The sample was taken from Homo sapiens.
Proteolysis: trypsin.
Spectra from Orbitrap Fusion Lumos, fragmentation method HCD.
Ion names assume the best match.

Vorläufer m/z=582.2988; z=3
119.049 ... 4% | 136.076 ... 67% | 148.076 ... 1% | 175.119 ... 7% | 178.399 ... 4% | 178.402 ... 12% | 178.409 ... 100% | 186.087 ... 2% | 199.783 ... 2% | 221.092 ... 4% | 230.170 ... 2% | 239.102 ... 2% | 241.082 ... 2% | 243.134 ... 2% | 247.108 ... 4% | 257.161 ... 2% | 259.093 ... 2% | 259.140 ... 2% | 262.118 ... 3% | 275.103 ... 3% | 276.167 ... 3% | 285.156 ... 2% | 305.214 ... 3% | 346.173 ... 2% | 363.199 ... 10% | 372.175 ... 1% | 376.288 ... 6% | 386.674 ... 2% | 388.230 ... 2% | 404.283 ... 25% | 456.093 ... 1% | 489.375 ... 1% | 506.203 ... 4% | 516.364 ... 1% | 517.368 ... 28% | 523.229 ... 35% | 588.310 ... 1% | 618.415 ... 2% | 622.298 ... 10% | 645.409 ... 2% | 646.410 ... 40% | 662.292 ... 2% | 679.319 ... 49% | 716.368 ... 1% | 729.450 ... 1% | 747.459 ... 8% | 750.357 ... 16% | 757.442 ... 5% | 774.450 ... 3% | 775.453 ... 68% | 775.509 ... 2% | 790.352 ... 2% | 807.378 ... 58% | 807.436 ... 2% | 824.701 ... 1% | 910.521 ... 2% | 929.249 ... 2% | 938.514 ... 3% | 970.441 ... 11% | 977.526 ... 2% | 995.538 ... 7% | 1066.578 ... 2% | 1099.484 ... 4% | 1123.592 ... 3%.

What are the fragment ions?
y1 = 175.119; y2 = 276.167; y3 = 363.199; y4 = 523.229; y4++ = 262.118; y5 = 622.298; y6 = 679.319; y7 = 750.357; y8 = 807.378; y9 = 970.441; y10 = 1099.484; b1 = 404.283; b2 = 517.368; b3 = 646.410; b4 = 775.453; b5 = 938.514; b6 = 995.538; b7 = 1066.578; b8 = 1123.592; y2-NH3 = 259.140; y3-NH3 = 346.173; y4-NH3 = 506.203; y6-NH3 = 662.292; y8-NH3 = 790.352; b4-H2O = 757.442; b6-H2O = 977.526; a1 = 376.288; a2 = 489.375; a3 = 618.415; a4 = 747.459; a5 = 910.521; GAG internal = 186.087; YG internal = 221.092; EE-H2O internal = 241.082; LE internal = 243.134; EE internal = 259.093; GAGV internal = 285.156; LEE internal = 372.175; Y immonium = 136.076; tag ion = 305.214

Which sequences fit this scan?
(+304.21)-VLEEYGAGVC(+57.02)STR
How sure: confident, 99%

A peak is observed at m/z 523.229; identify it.
The peak at m/z 523.229 is y4: the last 4 residues (CSTR), charge 1+.

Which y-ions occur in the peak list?
y1, y2, y3, y4, y5, y6, y7, y8, y9 and y10.

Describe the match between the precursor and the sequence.
Taking 582.3002 as the calculated m/z, the error equals -2.3 ppm.

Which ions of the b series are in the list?
b1, b2, b3, b4, b5, b6, b7 and b8.